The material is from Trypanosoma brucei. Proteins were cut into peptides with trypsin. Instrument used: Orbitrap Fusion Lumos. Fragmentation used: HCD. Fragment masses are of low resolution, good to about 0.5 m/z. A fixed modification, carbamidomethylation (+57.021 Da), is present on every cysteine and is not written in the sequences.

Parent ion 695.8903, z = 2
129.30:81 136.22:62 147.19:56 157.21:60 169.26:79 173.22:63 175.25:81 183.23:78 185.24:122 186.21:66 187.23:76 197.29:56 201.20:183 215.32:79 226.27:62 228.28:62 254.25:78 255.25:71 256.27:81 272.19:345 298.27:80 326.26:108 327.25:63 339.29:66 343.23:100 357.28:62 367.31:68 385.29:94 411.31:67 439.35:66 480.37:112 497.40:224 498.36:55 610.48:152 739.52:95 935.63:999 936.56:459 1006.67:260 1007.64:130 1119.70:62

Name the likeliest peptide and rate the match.
EAALAPVELPGPAR - 99%

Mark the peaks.
157.21 y1-18
173.22 a2
175.25 y1
183.23 b2-18
201.20 b2
228.28 y2-18
254.25 b3-18
272.19 b3
326.26 y3-17
343.23 y3
357.28 a4
367.31 b4-18
385.29 b4
439.35 b5-17
480.37 y5-17
497.40 y5
498.36 y5+i
610.48 y6
739.52 y7
935.63 y9
936.56 y9+i
1006.67 y10
1007.64 y10+i
1119.70 y11

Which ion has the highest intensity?
The ion y9 gives the peak at m/z 935.63; it corresponds to the last 9 residues (PVELPGPAR), charge 1+.

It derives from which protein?
Uncharacterized protein (Tb07.5F10.850, Q57UM2), residues 305 to 318.